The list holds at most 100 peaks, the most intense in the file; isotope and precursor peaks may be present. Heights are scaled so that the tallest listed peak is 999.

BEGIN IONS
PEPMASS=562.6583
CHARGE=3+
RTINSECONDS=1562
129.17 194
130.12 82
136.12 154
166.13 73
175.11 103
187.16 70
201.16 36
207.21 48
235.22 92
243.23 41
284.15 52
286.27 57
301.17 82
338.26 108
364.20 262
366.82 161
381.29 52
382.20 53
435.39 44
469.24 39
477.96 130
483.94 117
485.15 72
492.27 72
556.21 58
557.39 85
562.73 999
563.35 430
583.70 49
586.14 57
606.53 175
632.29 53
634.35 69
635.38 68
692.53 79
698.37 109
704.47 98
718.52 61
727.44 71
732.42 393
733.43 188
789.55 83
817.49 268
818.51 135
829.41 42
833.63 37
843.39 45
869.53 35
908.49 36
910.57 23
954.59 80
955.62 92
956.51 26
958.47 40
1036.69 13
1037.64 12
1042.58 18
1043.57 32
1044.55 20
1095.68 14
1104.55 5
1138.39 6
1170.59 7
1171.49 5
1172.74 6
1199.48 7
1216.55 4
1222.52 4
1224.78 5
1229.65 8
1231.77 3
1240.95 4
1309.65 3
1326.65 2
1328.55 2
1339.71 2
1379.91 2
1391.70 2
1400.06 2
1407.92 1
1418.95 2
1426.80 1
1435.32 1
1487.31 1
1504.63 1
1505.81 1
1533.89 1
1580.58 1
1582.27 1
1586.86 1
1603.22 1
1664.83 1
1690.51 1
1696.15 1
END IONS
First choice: RLYSLALHPNAFKR, probability 99%
Modified residues: none
Elemental formula: C78H124N24O18
Calculated mass: 1684.9525 Da
Mass error: +0.3 ppm
Protein: DNA-dependent protein kinase catalytic subunit (PRKDC, P78527)
Protein's organism: Homo sapiens
Measured neutral mass: 1684.953 Da
Peak labels:
* 175.11 = y1
* 635.38 = y5
* 732.42 = y6
* 366.82 = y6(2+)
* 869.53 = y7
* 435.39 = y7(2+)
* 704.47 = b6
* 817.49 = b7
* 954.59 = b8
* 477.96 = b8(2+)
* 692.53 = b12(2+)
* 286.27 = y2-17
* 1036.69 = y9-17
* 129.17 = a1
* 136.12 = Y immonium
* 733.43 = y6 isotope
* 818.51 = b7 isotope

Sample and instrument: The sample under study is from Homo sapiens. Sample details: strain: HEK; material: cell lysate; extract: GFP-Trap immunoprecipitation, on-bead trypsin/LysC digest; time: 2 days after transfection. Protease: trypsin. The mass spectrometer used was Orbitrap Fusion, with HCD as the fragmentation method. Fragments were measured at unit resolution, so match them within 0.5 m/z.